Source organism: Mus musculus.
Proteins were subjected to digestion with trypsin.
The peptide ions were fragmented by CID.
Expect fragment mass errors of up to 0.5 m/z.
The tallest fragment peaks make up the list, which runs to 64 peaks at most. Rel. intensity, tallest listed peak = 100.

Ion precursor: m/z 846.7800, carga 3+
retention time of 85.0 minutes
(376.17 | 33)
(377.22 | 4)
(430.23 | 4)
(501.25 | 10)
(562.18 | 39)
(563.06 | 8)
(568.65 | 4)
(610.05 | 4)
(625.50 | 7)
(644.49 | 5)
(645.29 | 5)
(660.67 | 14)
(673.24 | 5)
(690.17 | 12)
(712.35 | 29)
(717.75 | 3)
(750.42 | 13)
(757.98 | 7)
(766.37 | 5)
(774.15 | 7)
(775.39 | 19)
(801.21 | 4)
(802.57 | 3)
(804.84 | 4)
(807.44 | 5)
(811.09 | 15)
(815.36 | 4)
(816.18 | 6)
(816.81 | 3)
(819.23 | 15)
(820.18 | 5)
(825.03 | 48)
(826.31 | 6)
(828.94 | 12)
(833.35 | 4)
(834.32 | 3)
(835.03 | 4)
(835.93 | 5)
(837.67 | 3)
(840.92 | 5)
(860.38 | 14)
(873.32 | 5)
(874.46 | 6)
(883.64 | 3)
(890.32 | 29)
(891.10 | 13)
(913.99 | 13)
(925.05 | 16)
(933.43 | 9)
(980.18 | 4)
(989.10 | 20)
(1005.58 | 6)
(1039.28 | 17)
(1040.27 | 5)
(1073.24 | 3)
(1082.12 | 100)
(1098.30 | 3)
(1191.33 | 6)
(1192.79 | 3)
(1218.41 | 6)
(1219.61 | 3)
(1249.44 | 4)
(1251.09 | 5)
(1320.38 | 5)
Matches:
1) [+229.1629]-LSAPNPDDPLANDVAEQWK[+229.1629] (confidence 0.99)
Modifications: a TMT 6/10/11-plex tag on the N-terminus and a TMT 6/10/11-plex tag on K19 | Precursor error: +0.6 ppm | Intensity explained: 73% | Backbone bonds with an ion: 15 of 18 | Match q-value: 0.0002 | Species: Mus musculus | Neutral mass: 2537.318 Da | Cleavage: one end was not made by the enzyme
Matched peaks: y1 376.17; y1 iso1 377.22; b2 430.23; b3 501.25; y2 562.18; y2 iso1 563.06; b9^2 568.65; b11^2 660.67; y3-NH3 673.24; y3 690.17; b5 712.35; b12^2 717.75; y11^2 750.42; b13^2 775.39; y4-H2O 801.21; y4 819.23; y4 iso1 820.18; b14^2 825.03; b15^2 860.38; y5-NH3 873.32; y5 890.32; y14^2 913.99; b16^2 925.05; b17^2 989.10; b8 1039.28; b8 iso1 1040.27; b18^2 1082.12; y18^2 1098.30; y8 1218.41; y8 iso1 1219.61; b10 1249.44